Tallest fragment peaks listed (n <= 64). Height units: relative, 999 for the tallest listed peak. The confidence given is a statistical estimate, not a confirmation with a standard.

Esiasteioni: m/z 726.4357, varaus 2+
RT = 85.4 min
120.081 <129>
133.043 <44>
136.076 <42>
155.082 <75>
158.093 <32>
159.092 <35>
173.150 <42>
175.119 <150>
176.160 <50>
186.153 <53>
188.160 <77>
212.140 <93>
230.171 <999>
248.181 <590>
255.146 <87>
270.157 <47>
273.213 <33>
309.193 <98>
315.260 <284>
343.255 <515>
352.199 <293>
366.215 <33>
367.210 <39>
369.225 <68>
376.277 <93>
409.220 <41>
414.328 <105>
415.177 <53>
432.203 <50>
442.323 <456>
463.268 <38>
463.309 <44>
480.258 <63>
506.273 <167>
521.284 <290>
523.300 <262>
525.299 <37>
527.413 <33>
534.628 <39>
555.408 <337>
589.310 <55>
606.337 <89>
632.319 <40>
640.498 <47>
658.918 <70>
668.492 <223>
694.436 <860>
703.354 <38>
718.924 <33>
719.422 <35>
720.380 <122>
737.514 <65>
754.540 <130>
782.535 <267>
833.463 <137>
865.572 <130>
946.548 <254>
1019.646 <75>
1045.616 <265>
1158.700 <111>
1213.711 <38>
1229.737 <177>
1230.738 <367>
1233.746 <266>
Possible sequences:
  (+229.16)-LVLLNM(+15.99)PGPPR (99%)
Formula: C63[13C]4H115N16[15N]O16S
Calculated monoisotopic mass: 1450.8533 Da
Explained intensity: 65%
Bonds covered: 8 of 10
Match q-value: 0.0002
Precursor neutral mass: 1450.857 Da
Fragment assignments: 175.12 y1; 369.23 y3; 523.30 y5; 343.26 b1; 442.32 b2; 555.41 b3; 668.49 b4; 782.54 b5; 158.09 y1-NH3; 255.15 y2-NH3; 352.20 y3-NH3; 409.22 y4-NH3; 506.27 y5-NH3; 606.34 y6-CH4SO; 720.38 y7-CH4SO; 833.46 y8-CH4SO; 946.55 y9-CH4SO; 1045.62 y10-CH4SO; 865.57 b6-CH4SO; 1019.65 b8-CH4SO; 315.26 a1; 414.33 a2; 527.41 a3; 640.50 a4; 754.54 a5; 694.44 prec-CH4SO(2+); 230.17 cleaved tag

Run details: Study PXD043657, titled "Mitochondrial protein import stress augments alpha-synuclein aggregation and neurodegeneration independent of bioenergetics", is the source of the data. Species of origin: Mus musculus. Mouse model of Parkinson disease expressing A53T alpha-synuclein was compared with the same model carrying a mild mitochondrial protein import clogger (Ant1 mutant). Detergent-insoluble fractions of spinal cord were analysed by TMT proteomics to find co-aggregating mitochondrial proteins. Conditions of this sample: material: spinal cord, Triton X-100 insoluble fraction; extract: 0.5% Triton X-100 insoluble fraction. Enzyme used for proteolysis: trypsin. Mass spectrometer used: Orbitrap Fusion Lumos.